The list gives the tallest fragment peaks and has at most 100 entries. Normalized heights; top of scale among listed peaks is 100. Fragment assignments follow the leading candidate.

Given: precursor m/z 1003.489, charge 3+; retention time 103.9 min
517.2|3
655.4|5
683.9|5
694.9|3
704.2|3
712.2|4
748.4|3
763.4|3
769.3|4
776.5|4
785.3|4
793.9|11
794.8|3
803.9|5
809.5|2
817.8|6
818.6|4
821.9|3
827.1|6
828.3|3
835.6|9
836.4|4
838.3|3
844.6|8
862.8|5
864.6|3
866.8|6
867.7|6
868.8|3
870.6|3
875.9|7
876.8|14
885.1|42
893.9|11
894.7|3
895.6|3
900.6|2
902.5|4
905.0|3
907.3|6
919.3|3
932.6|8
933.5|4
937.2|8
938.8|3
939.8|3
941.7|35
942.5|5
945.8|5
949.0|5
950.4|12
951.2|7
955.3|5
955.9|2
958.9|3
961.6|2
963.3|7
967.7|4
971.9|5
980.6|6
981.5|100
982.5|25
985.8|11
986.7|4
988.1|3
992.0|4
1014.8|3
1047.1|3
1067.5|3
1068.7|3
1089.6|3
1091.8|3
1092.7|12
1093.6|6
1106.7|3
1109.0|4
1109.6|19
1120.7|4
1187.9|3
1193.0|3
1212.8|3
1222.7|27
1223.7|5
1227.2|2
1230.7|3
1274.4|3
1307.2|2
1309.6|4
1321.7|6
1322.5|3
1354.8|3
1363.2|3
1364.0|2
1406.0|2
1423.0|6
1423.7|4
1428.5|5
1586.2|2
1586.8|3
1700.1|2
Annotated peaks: y9 (981.5), y10 +Q (1109.6), y11 +L (1222.7), y12 +V (1321.7), b11 (1067.5), b13 +EL (1309.6), b15 +NY (1586.8), b17++ +TV (893.9), b18++ +L (950.4), b26++ (1363.2), y10-NH3 (1092.7), b16-H2O++ (835.6), b18-H2O++ (941.7), b15++ or y14++ (793.9), y24+++ or b17-H2O++ (885.1), y9 M+1 (982.5), y10-NH3 M+1 (1093.6), y11 M+1 (1223.7), y12 M+1 (1322.5)
Candidates:
#1 NNAGTGHAALC(+57.02)ELNYTVLQPDGSIDIEK(+8.01) - 0.99
Share of listed intensity explained: 50%
Backbone bonds with an ion: 8 of 27
Precursor neutral mass: 3007.445 Da

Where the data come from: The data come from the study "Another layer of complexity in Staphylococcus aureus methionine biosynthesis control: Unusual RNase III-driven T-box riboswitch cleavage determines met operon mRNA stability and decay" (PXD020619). The sample was sourced from Staphylococcus aureus subsp. aureus str. Newman. enzyme=trypsin. Peptides were fragmented with CID. The fragment scans are low resolution (about ±0.5 m/z).